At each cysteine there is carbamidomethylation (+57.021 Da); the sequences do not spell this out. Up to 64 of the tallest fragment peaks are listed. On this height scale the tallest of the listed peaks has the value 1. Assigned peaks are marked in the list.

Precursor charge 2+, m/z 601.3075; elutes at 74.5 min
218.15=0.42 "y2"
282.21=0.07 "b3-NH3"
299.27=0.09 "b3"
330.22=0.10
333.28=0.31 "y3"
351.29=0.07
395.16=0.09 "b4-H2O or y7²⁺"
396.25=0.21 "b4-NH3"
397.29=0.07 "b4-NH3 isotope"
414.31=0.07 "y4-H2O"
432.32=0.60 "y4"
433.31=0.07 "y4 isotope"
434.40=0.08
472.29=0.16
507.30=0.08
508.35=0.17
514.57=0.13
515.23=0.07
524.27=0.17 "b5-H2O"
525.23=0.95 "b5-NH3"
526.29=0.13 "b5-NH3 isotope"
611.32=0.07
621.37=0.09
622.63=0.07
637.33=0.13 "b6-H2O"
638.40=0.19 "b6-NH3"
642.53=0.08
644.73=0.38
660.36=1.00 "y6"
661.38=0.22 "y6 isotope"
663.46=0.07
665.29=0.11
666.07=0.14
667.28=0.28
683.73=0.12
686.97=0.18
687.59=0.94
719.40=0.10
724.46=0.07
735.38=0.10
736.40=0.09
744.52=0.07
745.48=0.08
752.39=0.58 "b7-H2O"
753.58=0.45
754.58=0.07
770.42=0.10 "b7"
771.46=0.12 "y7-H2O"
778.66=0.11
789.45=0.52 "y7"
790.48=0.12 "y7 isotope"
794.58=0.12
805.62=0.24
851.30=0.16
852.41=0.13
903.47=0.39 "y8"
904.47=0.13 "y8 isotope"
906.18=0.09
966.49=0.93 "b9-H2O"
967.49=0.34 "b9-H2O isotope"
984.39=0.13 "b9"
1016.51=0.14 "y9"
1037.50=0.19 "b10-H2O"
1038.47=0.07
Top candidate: QGLNEIDVDAK, probability 0.99
Chemical formula: C50H84N14O20 | Theoretical neutral mass: 1200.5986 Da | Mass error: +1.5 ppm | Taxon: Bdellovibrio bacteriovorus | Precursor neutral mass: 1200.600 Da | Order not fixed by the main ion series: Q1-G2, I6-D7, A10-K11

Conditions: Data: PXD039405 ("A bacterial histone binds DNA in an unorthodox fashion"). The sample: organism: Bdellovibrio bacteriovorus; material: cells; extract: sucrose gradient top fraction (soluble cytosolic proteins); method: LTQ Orbitrap Velos, CID, 120 min stepped gradient. Digestion: trypsin. MS2 fragmentation method: CID. Fragments were measured at unit resolution, so match them within 0.5 m/z.